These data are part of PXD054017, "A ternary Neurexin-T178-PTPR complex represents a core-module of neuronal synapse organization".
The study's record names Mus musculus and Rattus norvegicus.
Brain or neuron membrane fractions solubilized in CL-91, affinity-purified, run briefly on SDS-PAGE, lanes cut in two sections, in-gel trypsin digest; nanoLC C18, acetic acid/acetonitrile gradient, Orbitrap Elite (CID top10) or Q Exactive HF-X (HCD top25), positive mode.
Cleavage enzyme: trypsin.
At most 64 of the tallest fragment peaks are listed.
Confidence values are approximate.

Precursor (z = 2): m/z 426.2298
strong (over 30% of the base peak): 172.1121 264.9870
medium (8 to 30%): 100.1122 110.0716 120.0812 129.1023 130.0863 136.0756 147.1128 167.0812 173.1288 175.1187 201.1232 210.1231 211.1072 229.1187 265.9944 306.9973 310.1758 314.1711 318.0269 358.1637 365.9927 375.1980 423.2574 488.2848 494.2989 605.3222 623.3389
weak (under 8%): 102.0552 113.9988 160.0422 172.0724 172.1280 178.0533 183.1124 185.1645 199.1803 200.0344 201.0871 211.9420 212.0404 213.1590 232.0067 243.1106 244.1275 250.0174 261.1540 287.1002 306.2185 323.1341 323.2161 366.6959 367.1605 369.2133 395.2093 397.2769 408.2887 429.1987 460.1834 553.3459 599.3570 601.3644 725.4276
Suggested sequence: [+27.9949]-TVEALYK - 85%
Mods: formylation on the N-terminus
Molecular formula: C39H62N8O13
Monoisotopic mass: 850.4436 Da
Explained peaks: y1 (147.1128), y2 (310.1758), y3 (423.2574), y4 (494.2989), y5 (623.3389), b2 (229.1187), b3 (358.1637), b4 (429.1987), y1-H2O (129.1023), y1-NH3 (130.0863), y5-H2O (605.3222), b2-H2O (211.1072), a1 (102.0552), a2 (201.1232), int EAL (314.1711), immonium Y (136.0756)